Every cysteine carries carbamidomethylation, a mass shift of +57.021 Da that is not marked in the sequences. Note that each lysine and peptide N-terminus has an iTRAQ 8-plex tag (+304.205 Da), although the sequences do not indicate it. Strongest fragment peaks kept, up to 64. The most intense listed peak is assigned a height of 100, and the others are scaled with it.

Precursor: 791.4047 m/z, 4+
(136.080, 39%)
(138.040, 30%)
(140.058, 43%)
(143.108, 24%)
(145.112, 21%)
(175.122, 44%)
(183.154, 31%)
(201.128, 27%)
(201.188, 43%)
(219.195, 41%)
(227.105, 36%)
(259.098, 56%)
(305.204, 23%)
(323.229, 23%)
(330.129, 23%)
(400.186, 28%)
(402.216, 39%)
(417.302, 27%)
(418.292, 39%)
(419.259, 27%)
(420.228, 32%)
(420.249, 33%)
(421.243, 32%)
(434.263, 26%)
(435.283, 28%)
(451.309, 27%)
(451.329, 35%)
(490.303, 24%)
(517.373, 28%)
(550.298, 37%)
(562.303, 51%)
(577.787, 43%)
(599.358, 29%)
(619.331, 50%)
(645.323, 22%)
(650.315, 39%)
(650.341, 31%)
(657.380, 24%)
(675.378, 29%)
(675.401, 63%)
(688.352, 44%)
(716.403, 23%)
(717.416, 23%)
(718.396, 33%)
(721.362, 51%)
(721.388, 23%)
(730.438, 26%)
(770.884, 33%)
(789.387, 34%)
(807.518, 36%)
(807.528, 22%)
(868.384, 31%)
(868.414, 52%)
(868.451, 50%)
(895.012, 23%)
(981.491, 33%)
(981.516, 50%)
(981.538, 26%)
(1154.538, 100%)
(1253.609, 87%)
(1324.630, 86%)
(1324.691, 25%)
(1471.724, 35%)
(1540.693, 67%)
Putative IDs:
* EQLPPPPPLPEDVDQPMVTLDDLFR [0.60]
* other [0.40]
Peaks accounted for: 675.401 [b3] | 562.303 [b2] | 175.122 [y1] | 550.298 [y4] | 434.263 [b1] | 657.380 [b3-H2O]

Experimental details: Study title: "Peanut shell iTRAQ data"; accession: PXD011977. Source organism: Arachis hypogaea. Sample conditions: run type: fraction series; material: shell; extract: high-pH reversed-phase peptide fraction; itraq channels: mixed treatment conditions. Enzymatic digestion was performed using trypsin. The experiment used TripleTOF 5600 as its mass spectrometer.